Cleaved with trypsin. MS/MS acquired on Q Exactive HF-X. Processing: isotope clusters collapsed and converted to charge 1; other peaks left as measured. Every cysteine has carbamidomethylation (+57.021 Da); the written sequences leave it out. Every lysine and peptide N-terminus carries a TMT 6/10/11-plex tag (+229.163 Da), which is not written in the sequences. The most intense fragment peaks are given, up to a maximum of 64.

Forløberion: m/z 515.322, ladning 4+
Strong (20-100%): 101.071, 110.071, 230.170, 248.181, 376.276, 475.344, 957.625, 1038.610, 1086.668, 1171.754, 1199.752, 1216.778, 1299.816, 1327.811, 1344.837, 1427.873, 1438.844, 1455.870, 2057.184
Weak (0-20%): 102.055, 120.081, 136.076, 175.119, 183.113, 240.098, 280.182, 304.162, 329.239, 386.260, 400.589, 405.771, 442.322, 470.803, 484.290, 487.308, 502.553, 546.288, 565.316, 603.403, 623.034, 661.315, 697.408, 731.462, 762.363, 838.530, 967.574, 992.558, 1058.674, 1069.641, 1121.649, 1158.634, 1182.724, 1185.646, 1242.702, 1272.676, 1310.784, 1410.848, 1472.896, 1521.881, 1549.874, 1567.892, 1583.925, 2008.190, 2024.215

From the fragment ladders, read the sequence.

The precursor sits at m/z 515.322 with charge 4+, so the neutral mass is 2057.259 Da.

From a start of water plus a proton (19.018), the y ions read from the C-terminal end:
y1 376.276: +357.258 = K(+229.16)
y2 475.344: +99.068 = V
y3 603.403: +128.059 = Q
y4 731.462: +128.059 = Q
MH+ exceeds the last y ion by 1326.80, corresponding to a gap that this step does not resolve

The b series is read from the N-terminus and starts from a proton (1.007):
b? 957.625: +956.618 = a gap that this step does not resolve
b? 1086.668: +129.043 = E
b? 1199.752: +113.084 = L/I
b? 1327.811: +128.059 = Q
b? 1455.870: +128.059 = Q
b? 1583.925: +128.055 = Q
Step from the final b ion to the whole peptide (MH+ - H2O): 456.33 = a gap, perhaps K(+229.16) + V

These singly charged ions give only part of the sequence: {956.618}ELQQQVK. L is written for L/I.

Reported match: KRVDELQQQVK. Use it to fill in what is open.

- [TMT6plex]-K[TMT6plex]RVD: calculated 956.617, observed 956.618
Peptide mass: 2057.257 Da (calculated).

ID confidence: 99%
Peaks accounted for:
376.276	y1
475.344	y2
603.403	y3
731.462	y4
957.625	b4
1086.668	b5
1199.752	b6
400.589	b6^3
1327.811	b7
1455.870	b8
1583.925	b9
470.803	b4-NH3^2
1069.641	b5-NH3
1182.724	b6-NH3
1310.784	b7-NH3
1438.844	b8-NH3
1058.674	a5
1171.754	a6
1299.816	a7
1427.873	a8
101.071	imm(Q)
102.055	imm(E)
230.170	intact tag